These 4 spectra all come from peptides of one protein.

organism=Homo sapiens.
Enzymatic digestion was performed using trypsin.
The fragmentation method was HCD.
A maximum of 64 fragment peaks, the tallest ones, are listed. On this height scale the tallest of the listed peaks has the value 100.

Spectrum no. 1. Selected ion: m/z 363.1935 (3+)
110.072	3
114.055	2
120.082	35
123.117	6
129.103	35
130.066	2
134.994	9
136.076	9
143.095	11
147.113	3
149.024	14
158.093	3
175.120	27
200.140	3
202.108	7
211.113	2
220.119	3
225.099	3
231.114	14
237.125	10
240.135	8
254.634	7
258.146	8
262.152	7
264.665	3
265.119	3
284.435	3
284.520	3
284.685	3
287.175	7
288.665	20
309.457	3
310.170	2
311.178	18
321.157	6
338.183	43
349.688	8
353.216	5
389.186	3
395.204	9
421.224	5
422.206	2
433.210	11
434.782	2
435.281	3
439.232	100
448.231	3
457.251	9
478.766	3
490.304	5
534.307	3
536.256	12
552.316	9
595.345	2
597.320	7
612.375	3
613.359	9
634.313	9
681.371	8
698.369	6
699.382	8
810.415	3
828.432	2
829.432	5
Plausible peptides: {"MKEFLTYR": "almost certain, 99%"}
Assignments: 120.082 imm. F, 136.076 imm. Y, 158.093 y1-NH3, 175.120 y1, 211.113 y3-H2O²⁺, 220.119 y3²⁺, 237.125 internal TY-CO, 240.135 internal KE-H2O, 258.146 internal KE, 265.119 internal TY, 321.157 y2-NH3, 338.183 y2, 389.186 b3, 421.224 y3-H2O, 422.206 y3-NH3, 439.232 y3, 478.766 y7²⁺, 534.307 y4-H2O, 536.256 b4, 552.316 y4, 681.371 y5-H2O, 699.382 y5, 810.415 y6-H2O, 828.432 y6

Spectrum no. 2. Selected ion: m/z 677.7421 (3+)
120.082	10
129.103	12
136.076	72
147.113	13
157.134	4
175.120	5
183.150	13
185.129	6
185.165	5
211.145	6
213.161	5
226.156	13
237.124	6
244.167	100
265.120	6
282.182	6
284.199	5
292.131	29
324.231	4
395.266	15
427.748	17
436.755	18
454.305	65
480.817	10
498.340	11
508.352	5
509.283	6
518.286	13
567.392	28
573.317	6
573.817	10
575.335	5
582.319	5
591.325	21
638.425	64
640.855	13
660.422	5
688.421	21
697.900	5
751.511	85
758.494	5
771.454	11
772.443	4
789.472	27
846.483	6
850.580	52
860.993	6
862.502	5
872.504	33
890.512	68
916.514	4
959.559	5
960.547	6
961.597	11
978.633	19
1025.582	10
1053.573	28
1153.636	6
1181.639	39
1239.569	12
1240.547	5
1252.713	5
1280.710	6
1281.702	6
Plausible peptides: {"ALRSFLTTYQVLALPIPK": "almost certain, 99%"}
Assignments: 120.082 imm. F, 129.103 y1-H2O, 136.076 imm. Y, 147.113 y1, 157.134 a2, 183.150 internal LP-CO, 185.129 b2, 185.165 internal VL-CO, 211.145 internal LP, 213.161 internal VL, 226.156 y2-H2O, 237.124 internal TY-CO, 244.167 y2, 265.120 internal TY, 282.182 internal ALP, 284.199 y5²⁺, 292.131 internal YQ, 324.231 internal LPI, 395.266 internal LALP, 436.755 b8-H2O²⁺, 454.305 y4, 518.286 b9-H2O²⁺, 567.392 y5, 575.335 b5, 582.319 b10-H2O²⁺, 591.325 b10²⁺, 638.425 y6, 640.855 b11²⁺, 660.422 a6, 688.421 b6, 751.511 y7, 771.454 b7-H2O, 772.443 b7-NH3, 789.472 b7, 850.580 y8, 872.504 b8-H2O, 890.512 b8, 961.597 y9-NH3, 978.633 y9, 1025.582 a9, 1053.573 b9, 1153.636 a10, 1181.639 b10, 1252.713 a11, 1280.710 b11

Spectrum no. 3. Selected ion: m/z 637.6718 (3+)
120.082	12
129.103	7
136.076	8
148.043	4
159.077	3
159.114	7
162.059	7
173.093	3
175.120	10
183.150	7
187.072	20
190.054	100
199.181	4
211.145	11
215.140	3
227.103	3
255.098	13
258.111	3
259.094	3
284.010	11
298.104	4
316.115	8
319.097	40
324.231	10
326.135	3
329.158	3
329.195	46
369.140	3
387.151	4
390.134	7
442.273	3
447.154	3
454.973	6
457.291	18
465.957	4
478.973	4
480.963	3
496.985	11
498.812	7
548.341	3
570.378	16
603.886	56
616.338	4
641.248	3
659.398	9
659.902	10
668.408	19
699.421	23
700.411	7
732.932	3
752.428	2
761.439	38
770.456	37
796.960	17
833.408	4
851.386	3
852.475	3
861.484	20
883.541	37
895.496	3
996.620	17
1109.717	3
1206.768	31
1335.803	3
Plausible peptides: {"(ac)-M(ox)EAGEEPLLLAELKPGR": "almost certain, 99%"}
Assignments: 159.077 internal GE-CO, 162.059 a1, 175.120 y1, 183.150 internal PL-CO, 187.072 internal GE, 190.054 b1, 211.145 internal PL, 227.103 internal EP, 255.098 b2-CH4SO, 258.111 internal EAG, 259.094 internal EE, 298.104 internal GEE-H2O, 316.115 internal GEE, 319.097 b2, 324.231 internal PLL, 326.135 b3-CH4SO, 329.195 y3, 387.151 internal EAGE, 390.134 b3, 442.273 y8²⁺, 447.154 b4, 457.291 y4, 498.812 y9²⁺, 570.378 y5, 603.886 y11²⁺, 616.338 precursor-CH4SO³⁺, 641.248 b6-CH4SO, 659.398 y12-H2O²⁺, 659.902 y12-NH3²⁺, 668.408 y12²⁺, 699.421 y6, 732.932 y13²⁺, 752.428 y14-H2O²⁺, 761.439 y14²⁺, 770.456 y7, 796.960 y15²⁺, 851.386 b8-CH4SO, 852.475 y16-H2O²⁺, 861.484 y16²⁺, 883.541 y8, 996.620 y9, 1109.717 y10, 1206.768 y11, 1335.803 y12

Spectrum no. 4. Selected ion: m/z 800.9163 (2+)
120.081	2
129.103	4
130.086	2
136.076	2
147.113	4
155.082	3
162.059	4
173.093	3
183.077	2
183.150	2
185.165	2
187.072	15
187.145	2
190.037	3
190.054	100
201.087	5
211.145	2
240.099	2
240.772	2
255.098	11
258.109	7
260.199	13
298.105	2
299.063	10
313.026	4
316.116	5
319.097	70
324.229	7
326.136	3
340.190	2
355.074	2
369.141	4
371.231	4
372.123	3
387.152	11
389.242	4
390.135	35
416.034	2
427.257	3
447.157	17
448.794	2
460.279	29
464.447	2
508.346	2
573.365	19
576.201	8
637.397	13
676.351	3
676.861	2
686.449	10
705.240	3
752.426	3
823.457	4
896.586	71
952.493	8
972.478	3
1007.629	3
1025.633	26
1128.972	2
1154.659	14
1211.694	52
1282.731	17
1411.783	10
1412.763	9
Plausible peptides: {"(ac)-M(ox)EAGEEPLLLAELK": "almost certain, 99%"}
Assignments: 129.103 y1-H2O, 130.086 y1-NH3, 147.113 y1, 162.059 a1, 173.093 internal EA-CO, 183.077 internal EA-H2O, 183.150 internal PL-CO, 187.072 internal GE, 190.054 b1, 201.087 internal EA, 211.145 internal PL, 240.099 internal EAG-H2O, 255.098 b2-CH4SO, 258.109 internal EAG, 260.199 y2, 298.105 internal GEE-H2O, 316.116 internal GEE, 319.097 b2, 324.229 internal PLL, 326.136 b3-CH4SO, 340.190 internal EPL, 371.231 y3-H2O, 372.123 b3-H2O, 387.152 internal EAGE, 389.242 y3, 390.135 b3, 427.257 internal LLAE, 447.157 b4, 448.794 y8²⁺, 460.279 y4, 573.365 y5, 576.201 b5, 637.397 internal PLLLAE, 686.449 y6, 705.240 b6, 896.586 y8, 1007.629 y9-H2O, 1025.633 y9, 1211.694 y11, 1282.731 y12, 1411.783 y13

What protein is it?
WD repeat and SOCS box-containing protein 2 (WSB2, Q9NYS7).

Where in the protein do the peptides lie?
MEAGEEPLLLAELK (1-14), MEAGEEPLLLAELKPGR (1-17), ALRSFLTTYQVLALPIPK (376-393), MKEFLTYR (395-402).

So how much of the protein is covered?
Residues covered: 43; residues in the protein: 404; coverage: 11%.